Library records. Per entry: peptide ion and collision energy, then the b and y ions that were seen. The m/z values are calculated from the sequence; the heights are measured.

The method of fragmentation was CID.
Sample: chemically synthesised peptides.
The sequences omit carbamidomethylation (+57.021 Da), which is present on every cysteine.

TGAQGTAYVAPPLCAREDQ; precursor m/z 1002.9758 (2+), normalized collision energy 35
mz 358.172 | y 5 | ion b4; mz 391.146 | y 1 | ion y3; mz 415.194 | y 3 | ion b5; mz 516.241 | y 5 | ion b6
mz 543.256 | y 3 | ion y9++; mz 547.247 | y 13 | ion y4; mz 578.774 | y 1 | ion y10++; mz 587.278 | y 14 | ion b7
mz 618.284 | y 18 | ion y5; mz 628.309 | y 4 | ion y11++; mz 709.840 | y 1 | ion y12++; mz 745.359 | y 3 | ion y13++
mz 750.342 | y 24 | ion b8; mz 778.315 | y 55 | ion y6; mz 824.393 | y 9 | ion y15++; mz 849.410 | y 95 | ion b9
mz 888.423 | y 16 | ion y16++; mz 891.399 | y 7 | ion y7; mz 920.447 | y 228 | ion b10; mz 988.452 | y 25 | ion y8
mz 1017.500 | y 5 | ion b11; mz 1085.504 | y 999 | ion y9; mz 1114.553 | y 1 | ion b12; mz 1156.542 | y 390 | ion y10
mz 1227.637 | y 29 | ion b13; mz 1255.610 | y 113 | ion y11; mz 1387.667 | y 13 | ion b14; mz 1418.673 | y 97 | ion y12
mz 1458.705 | y 8 | ion b15; mz 1489.710 | y 33 | ion y13; mz 1590.758 | y 9 | ion y14; mz 1614.806 | y 2 | ion b16
mz 1647.780 | y 18 | ion y15; mz 1743.848 | y 1 | ion b17; mz 1775.838 | y 1 | ion y16; mz 1858.875 | y 1 | ion b18

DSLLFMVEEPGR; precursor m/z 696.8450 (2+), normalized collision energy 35
mz 203.066 | y 1 | ion b2; mz 232.140 | y 27 | ion y2; mz 316.150 | y 169 | ion b3; mz 329.193 | y 805 | ion y3
mz 409.197 | y 13 | ion y7++; mz 429.234 | y 348 | ion b4; mz 458.236 | y 999 | ion y4; mz 539.273 | y 42 | ion y9++
mz 576.303 | y 403 | ion b5; mz 587.278 | y 836 | ion y5; mz 595.816 | y 66 | ion y10++; mz 639.332 | y 31 | ion y11++
mz 686.347 | y 432 | ion y6; mz 707.343 | y 187 | ion b6; mz 806.412 | y 637 | ion b7; mz 817.387 | y 799 | ion y7
mz 935.454 | y 744 | ion b8; mz 964.456 | y 874 | ion y8; mz 1064.497 | y 857 | ion b9; mz 1077.540 | y 156 | ion y9
mz 1161.550 | y 19 | ion b10; mz 1190.624 | y 5 | ion y10; mz 1218.571 | y 45 | ion b11

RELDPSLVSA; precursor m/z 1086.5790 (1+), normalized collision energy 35
mz 399.235 | y 25 | ion b3; mz 514.262 | y 999 | ion b4; mz 573.324 | y 2 | ion y6; mz 611.315 | y 1 | ion b5
mz 698.347 | y 4 | ion b6; mz 811.431 | y 16 | ion b7; mz 910.499 | y 15 | ion b8; mz 930.478 | y 2 | ion y9
mz 997.531 | y 24 | ion b9

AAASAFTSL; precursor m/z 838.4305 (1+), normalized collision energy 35
mz 301.151 | y 41 | ion b4; mz 320.182 | y 71 | ion y3; mz 372.188 | y 171 | ion b5; mz 467.250 | y 250 | ion y4
mz 519.256 | y 699 | ion b6; mz 538.287 | y 125 | ion y5; mz 620.304 | y 954 | ion b7; mz 625.319 | y 213 | ion y6
mz 696.356 | y 228 | ion y7; mz 707.336 | y 999 | ion b8; mz 767.393 | y 16 | ion y8

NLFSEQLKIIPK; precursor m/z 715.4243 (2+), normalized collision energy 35
mz 228.134 | y 75 | ion b2; mz 244.166 | y 402 | ion y2; mz 356.260 | y 24 | ion y6++; mz 357.250 | y 155 | ion y3
mz 375.203 | y 128 | ion b3; mz 462.235 | y 29 | ion b4; mz 470.334 | y 151 | ion y4; mz 480.761 | y 49 | ion b8++
mz 528.327 | y 42 | ion y9++; mz 537.303 | y 74 | ion b9++; mz 593.845 | y 317 | ion b10++; mz 598.429 | y 266 | ion y5
mz 601.861 | y 423 | ion y10++; mz 642.372 | y 130 | ion b11++; mz 658.403 | y 214 | ion y11++; mz 711.513 | y 47 | ion y6
mz 719.336 | y 23 | ion b6; mz 832.420 | y 184 | ion b7; mz 839.571 | y 65 | ion y7; mz 960.515 | y 112 | ion b8
mz 968.614 | y 142 | ion y8; mz 1055.646 | y 287 | ion y9; mz 1073.599 | y 278 | ion b9; mz 1186.683 | y 999 | ion b10
mz 1202.714 | y 185 | ion y10; mz 1283.736 | y 49 | ion b11

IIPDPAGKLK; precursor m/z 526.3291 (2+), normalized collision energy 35
mz 147.113 | y 1 | ion y1; mz 227.175 | y 85 | ion b2; mz 260.197 | y 2 | ion y2; mz 307.205 | y 21 | ion y6++
mz 324.228 | y 1 | ion b3; mz 364.719 | y 2 | ion y7++; mz 388.292 | y 1 | ion y3; mz 396.734 | y 1 | ion b8++
mz 413.245 | y 999 | ion y8++; mz 439.255 | y 13 | ion b4; mz 445.313 | y 3 | ion y4; mz 453.276 | y 1 | ion b9++
mz 469.787 | y 23 | ion y9++; mz 516.350 | y 7 | ion y5; mz 536.308 | y 1 | ion b5; mz 607.345 | y 1 | ion b6
mz 613.403 | y 174 | ion y6; mz 664.366 | y 1 | ion b7; mz 728.430 | y 11 | ion y7; mz 792.461 | y 2 | ion b8
mz 825.483 | y 434 | ion y8; mz 905.545 | y 6 | ion b9; mz 938.567 | y 1 | ion y9

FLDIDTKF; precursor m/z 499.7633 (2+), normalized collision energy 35
mz 166.086 | y 69 | ion y1; mz 261.160 | y 272 | ion b2; mz 294.181 | y 23 | ion y2; mz 312.174 | y 1 | ion y5++
mz 376.187 | y 165 | ion b3; mz 395.229 | y 123 | ion y3; mz 417.224 | y 63 | ion b7++; mz 426.229 | y 21 | ion y7++
mz 489.271 | y 56 | ion b4; mz 510.256 | y 110 | ion y4; mz 604.298 | y 88 | ion b5; mz 623.340 | y 148 | ion y5
mz 705.345 | y 41 | ion b6; mz 738.367 | y 999 | ion y6; mz 833.440 | y 126 | ion b7; mz 851.451 | y 49 | ion y7

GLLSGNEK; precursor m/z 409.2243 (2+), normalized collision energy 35
mz 147.113 | y 34 | ion y1; mz 171.113 | y 357 | ion b2; mz 224.114 | y 1 | ion y4++; mz 267.630 | y 1 | ion y5++
mz 276.155 | y 22 | ion y2; mz 284.197 | y 396 | ion b3; mz 324.172 | y 522 | ion y6++; mz 371.229 | y 254 | ion b4
mz 390.198 | y 33 | ion y3; mz 428.250 | y 21 | ion b5; mz 447.220 | y 355 | ion y4; mz 534.252 | y 986 | ion y5
mz 542.293 | y 25 | ion b6; mz 647.336 | y 999 | ion y6; mz 671.336 | y 34 | ion b7; mz 760.420 | y 1 | ion y7

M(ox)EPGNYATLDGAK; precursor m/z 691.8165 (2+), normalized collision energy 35
mz 218.150 | y 1 | ion y2; mz 275.171 | y 25 | ion y3; mz 277.085 | y 125 | ion b2; mz 338.187 | y 1 | ion y7++
mz 374.138 | y 5 | ion b3; mz 390.198 | y 20 | ion y4; mz 431.159 | y 5 | ion b4; mz 476.740 | y 2 | ion y9++
mz 503.282 | y 28 | ion y5; mz 505.251 | y 1 | ion y10++; mz 545.202 | y 44 | ion b5; mz 553.777 | y 645 | ion y11++
mz 604.330 | y 56 | ion y6; mz 618.299 | y 6 | ion y12++; mz 675.367 | y 116 | ion y7; mz 708.266 | y 35 | ion b6
mz 779.303 | y 23 | ion b7; mz 838.430 | y 81 | ion y8; mz 880.351 | y 8 | ion b8; mz 952.473 | y 27 | ion y9
mz 993.435 | y 13 | ion b9; mz 1009.495 | y 34 | ion y10; mz 1106.548 | y 999 | ion y11; mz 1108.462 | y 46 | ion b10
mz 1165.483 | y 3 | ion b11; mz 1235.590 | y 7 | ion y12; mz 1236.520 | y 12 | ion b12